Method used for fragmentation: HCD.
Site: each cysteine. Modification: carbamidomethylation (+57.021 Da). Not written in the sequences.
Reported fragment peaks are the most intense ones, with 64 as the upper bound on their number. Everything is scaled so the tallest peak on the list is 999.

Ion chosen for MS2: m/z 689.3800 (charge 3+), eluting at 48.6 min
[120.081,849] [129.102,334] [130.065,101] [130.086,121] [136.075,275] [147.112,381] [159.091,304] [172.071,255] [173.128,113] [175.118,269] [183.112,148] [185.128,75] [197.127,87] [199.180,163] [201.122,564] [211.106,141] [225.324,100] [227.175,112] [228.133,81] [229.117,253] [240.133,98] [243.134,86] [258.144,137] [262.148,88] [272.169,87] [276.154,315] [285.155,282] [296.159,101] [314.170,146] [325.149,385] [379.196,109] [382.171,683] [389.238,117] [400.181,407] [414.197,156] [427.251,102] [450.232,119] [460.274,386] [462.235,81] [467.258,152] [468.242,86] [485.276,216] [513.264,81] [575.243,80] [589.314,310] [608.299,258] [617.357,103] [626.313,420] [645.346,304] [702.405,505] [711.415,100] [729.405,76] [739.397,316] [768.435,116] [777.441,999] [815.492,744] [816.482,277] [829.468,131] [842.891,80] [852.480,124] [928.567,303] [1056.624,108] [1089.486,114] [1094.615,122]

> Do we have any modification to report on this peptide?
Modifications to report: none.

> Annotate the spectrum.
y1 = 147.112 | y2 = 276.154 | y3 = 389.238 | y4 = 460.274 | y5 = 589.314 | y6 = 702.405 | y7 = 815.492 | y8 = 928.567 | y9 = 1056.624 | y14²⁺ = 777.441 | b2 = 229.117 | b4 = 400.181 | b5 = 513.264 | y1-H2O = 129.102 | y1-NH3 = 130.086 | y2-H2O = 258.144 | y14-H2O²⁺ = 768.435 | b2-H2O = 211.106 | b3-H2O = 325.149 | b4-H2O = 382.171 | a2 = 201.122 | int(NG) = 172.071 | int(AL) = 185.128 | int(IL-CO) = 199.180 | int(IL) = 227.175 | int(LE) = 243.134 | int(NGI) = 285.155 | int(PPT) = 296.159 | int(LEA) = 314.170 | int(LLEA) = 427.251 | int(PPTTTQ) = 626.313

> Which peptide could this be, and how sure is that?
EVNGIPPTTTQILLEALEK
P(correct): 0.90

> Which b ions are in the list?
b2, b4 and b5.

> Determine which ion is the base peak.
At m/z 777.441: y14²⁺, corresponding to the last 14 residues (PPTTTQILLEALEK), charge 2+.

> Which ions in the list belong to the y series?
y1, y2, y3, y4, y5, y6, y7, y8, y9 and y14.